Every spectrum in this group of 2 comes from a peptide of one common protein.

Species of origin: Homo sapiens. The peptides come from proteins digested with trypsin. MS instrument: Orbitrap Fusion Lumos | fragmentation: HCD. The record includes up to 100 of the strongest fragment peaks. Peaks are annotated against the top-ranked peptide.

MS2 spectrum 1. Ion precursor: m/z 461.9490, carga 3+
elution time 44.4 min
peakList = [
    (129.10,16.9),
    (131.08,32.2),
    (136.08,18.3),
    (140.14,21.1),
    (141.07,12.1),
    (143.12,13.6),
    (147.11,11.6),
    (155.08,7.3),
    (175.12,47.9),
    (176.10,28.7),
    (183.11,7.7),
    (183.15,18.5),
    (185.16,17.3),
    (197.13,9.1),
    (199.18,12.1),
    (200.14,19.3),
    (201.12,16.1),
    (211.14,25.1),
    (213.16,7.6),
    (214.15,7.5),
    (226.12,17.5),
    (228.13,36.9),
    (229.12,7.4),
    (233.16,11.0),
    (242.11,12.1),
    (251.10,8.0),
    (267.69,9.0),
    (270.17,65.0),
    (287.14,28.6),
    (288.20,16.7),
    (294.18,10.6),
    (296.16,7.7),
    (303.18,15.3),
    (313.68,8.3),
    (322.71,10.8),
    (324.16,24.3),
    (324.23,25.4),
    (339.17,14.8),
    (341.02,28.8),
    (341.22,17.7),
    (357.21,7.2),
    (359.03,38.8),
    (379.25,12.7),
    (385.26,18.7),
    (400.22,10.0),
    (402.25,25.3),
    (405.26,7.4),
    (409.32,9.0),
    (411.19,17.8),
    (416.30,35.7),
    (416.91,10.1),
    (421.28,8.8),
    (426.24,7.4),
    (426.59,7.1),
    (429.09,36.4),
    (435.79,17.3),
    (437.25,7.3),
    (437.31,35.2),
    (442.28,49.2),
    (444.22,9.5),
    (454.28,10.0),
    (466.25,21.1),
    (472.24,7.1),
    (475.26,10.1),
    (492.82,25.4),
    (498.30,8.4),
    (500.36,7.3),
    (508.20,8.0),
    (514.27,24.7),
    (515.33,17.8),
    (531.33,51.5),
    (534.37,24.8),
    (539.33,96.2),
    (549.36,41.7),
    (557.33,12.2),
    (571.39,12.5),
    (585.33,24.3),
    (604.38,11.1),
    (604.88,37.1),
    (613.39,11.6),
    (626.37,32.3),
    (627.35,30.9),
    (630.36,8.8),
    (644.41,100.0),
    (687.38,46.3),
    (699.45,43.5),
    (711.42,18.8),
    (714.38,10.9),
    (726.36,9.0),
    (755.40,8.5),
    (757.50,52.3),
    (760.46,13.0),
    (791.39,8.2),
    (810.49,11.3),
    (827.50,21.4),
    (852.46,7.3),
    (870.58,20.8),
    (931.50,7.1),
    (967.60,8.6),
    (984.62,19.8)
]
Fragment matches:
175.12	y1
288.20	y2
416.30	y3
531.33	y4
644.41	y5
322.71	y5^2+
757.50	y6
379.25	y6^2+
870.58	y7
435.79	y7^2+
984.62	y8
492.82	y8^2+
549.36	y9^2+
613.39	y10^2+
287.14	b2
400.22	b3
514.27	b4
627.35	b5
200.14	y3-NH3^2+
967.60	y8-NH3
604.38	y10-H2O^2+
604.88	y10-NH3^2+
131.08	a1
341.22	LNL internal
357.21	LDK internal
Leading candidate: (+57.02)-TQLNLLLDKLR (90%)

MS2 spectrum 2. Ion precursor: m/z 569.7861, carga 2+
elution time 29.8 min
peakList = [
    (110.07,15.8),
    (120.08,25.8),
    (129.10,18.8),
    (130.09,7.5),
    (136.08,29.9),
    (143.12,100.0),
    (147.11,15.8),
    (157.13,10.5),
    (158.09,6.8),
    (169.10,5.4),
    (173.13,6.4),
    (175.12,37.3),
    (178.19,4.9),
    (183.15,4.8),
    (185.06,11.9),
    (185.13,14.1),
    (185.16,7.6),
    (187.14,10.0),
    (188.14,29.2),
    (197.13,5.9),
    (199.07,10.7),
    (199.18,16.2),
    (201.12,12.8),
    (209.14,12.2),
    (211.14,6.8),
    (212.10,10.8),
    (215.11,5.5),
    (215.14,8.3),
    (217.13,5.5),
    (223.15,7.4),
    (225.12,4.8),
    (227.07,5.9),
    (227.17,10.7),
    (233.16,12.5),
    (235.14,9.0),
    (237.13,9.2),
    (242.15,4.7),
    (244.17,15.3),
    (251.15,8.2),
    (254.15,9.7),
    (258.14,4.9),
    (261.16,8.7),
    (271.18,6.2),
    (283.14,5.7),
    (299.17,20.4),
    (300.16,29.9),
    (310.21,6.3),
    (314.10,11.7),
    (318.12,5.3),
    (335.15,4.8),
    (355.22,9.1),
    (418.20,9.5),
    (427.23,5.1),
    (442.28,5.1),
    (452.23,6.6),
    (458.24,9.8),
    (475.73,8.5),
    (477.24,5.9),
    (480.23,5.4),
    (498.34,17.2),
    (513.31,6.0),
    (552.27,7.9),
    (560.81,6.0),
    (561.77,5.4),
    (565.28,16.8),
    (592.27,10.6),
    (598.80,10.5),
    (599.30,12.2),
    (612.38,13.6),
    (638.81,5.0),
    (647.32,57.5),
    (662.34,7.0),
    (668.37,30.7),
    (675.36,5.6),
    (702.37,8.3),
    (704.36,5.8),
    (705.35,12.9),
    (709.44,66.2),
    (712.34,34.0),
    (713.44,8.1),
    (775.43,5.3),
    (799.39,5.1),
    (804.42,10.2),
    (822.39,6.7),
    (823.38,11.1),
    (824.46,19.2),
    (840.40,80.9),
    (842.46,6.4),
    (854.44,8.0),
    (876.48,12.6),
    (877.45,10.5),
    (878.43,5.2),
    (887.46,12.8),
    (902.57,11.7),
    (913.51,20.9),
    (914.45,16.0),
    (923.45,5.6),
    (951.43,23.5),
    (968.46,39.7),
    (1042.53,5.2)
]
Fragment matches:
175.12	y1
418.20	y3
565.28	y4
283.14	y4^2+
712.34	y5
840.40	y6
968.46	y7
299.17	b2
427.23	b3
158.09	y1-NH3
822.39	y6-H2O
823.38	y6-NH3
951.43	y7-NH3
475.73	y7-H2O^2+
143.12	a1
271.18	a2
120.08	imm. F
Leading candidate: (+57.02)-LQQFFNER (85%)

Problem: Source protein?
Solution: Unconventional myosin-VI (MYO6, Q9UM54).

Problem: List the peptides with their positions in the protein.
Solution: LQQFFNER (480-487), TQLNLLLDKLR (649-659).

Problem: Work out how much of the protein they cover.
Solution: 19 of 1294 amino acid residues (1%).